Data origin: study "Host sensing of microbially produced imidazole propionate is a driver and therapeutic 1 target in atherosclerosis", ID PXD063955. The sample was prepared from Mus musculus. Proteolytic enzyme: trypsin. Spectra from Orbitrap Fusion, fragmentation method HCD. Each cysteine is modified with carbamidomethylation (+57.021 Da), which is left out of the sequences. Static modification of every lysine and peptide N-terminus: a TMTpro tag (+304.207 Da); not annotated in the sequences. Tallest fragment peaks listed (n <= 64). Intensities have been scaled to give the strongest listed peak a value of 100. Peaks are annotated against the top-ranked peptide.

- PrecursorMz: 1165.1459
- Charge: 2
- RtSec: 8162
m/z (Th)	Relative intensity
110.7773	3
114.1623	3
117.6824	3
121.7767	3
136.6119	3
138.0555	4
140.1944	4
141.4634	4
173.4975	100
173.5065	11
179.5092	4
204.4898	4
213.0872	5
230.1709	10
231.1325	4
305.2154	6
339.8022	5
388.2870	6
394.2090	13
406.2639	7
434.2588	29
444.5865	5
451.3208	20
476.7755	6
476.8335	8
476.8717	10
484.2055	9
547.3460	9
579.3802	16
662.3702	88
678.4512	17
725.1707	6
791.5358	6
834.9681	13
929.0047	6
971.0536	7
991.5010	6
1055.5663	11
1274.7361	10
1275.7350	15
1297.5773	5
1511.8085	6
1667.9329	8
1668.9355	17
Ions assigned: y(1) +K (451.3208); y(2) +Q (579.3802); y(3) +V (678.4512); y(4) +I (791.5358); y(8) (1274.7361); y(12) (1667.9329); b(1) +E (434.2588); b(2) +I (547.3460); b(3) +D (662.3702); b(7) (1055.5663); a(1) (406.2639); int. DP (213.0872); int. PPAQ (394.2090); int. PQEE (484.2055); whole tag (305.2154); y(8) isotope (1275.7350)
Hits:
1) EIDPPAQPQEEIVQK | very strong
Modified residues: only the fixed ones
Molecular formula: C91[13C]14H171N21[15N]4O33
Calculated mass: 2328.2822 Da
Precursor error: -2.1 ppm
Explained intensity: 50%
Neutral mass: 2328.277 Da
Residues whose order the peaks leave open: P4-Q7, P8-E11